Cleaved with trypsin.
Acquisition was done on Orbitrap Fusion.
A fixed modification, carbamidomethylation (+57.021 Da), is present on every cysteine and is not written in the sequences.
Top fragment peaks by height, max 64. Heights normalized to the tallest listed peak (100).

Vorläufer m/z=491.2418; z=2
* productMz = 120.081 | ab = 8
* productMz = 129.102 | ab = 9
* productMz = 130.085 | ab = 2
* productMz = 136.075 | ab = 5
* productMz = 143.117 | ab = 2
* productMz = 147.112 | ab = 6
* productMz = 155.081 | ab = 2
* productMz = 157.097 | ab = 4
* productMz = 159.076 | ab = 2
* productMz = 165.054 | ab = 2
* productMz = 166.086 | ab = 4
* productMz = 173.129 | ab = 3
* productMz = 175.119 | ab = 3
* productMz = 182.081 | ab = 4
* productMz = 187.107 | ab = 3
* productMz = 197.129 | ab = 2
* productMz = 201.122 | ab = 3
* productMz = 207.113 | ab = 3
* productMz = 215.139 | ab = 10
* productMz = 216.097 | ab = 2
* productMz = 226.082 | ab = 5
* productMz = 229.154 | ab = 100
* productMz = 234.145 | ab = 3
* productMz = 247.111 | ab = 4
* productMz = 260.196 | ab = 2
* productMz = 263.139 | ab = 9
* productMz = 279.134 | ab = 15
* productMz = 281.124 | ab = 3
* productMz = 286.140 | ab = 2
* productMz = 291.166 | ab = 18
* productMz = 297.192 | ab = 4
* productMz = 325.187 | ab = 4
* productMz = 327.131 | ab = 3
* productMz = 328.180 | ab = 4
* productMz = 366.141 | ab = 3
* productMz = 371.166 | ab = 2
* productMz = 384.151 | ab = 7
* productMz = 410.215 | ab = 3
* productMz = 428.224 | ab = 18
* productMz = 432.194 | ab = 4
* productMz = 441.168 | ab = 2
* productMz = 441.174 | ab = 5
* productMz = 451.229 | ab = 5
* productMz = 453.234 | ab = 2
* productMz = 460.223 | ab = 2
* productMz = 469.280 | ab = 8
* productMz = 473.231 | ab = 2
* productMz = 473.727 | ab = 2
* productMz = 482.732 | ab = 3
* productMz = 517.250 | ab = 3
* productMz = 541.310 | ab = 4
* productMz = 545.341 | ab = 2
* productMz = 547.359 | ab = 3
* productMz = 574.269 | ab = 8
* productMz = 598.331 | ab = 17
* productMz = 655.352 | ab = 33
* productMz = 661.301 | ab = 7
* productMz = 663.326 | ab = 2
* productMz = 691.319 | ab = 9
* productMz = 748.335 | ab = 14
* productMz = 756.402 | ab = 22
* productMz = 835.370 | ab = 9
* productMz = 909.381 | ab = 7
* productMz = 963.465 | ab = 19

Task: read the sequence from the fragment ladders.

Precursor neutral mass is 980.469 Da (m/z 491.2418, charge state 2+).

y ions in order from the C-terminus, measured from water plus a proton (19.018):
y1 147.112: +128.094 = K
y2 234.145: +87.033 = S
y3 291.166: +57.021 = G
y4 428.224: +137.058 = H
y5 541.310: +113.086 = L/I
y6 598.331: +57.021 = G
y7 655.352: +57.021 = G
y8 756.402: +101.050 = T
How far from the last y ion to MH+? 225.07 = a gap that this step does not resolve

Start at 1.007 (a proton) and follow the b series from the N-terminus:
b 226.082: +225.075 = a gap that this step does not resolve
b 327.131: +101.049 = T
b 384.151: +57.020 = G
b 441.174: +57.023 = G
b 691.319: +250.145 = perhaps H + L/I (order unknown)
b 748.335: +57.016 = G
b 835.370: +87.035 = S
Gap from the last b ion to MH+ - H2O: 128.10 = K

Putting the steps together: {225.075}TGGLHGSK. This is not a full sequence. L = Leu or Ile.

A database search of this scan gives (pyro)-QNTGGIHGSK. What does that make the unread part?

Gap 225.075 -> (pyro)-QN (225.075)
Peptide mass: 980.468 Da (calculated).

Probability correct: 99%
Peak assignments: y1-H2O = 129.102; y1-NH3 = 130.085; y1 = 147.112; internal-TGG = 216.097; b2 = 226.082; y2 = 234.145; y3 = 291.166; b3 = 327.131; y7²⁺ = 328.180; b4-H2O = 366.141; b4 = 384.151; y4-H2O = 410.215; y4 = 428.224; b5 = 441.174; parent-NH3²⁺ = 482.732; y5 = 541.310; y6 = 598.331; y7 = 655.352; b7 = 691.319; b8 = 748.335; y8 = 756.402; b9 = 835.370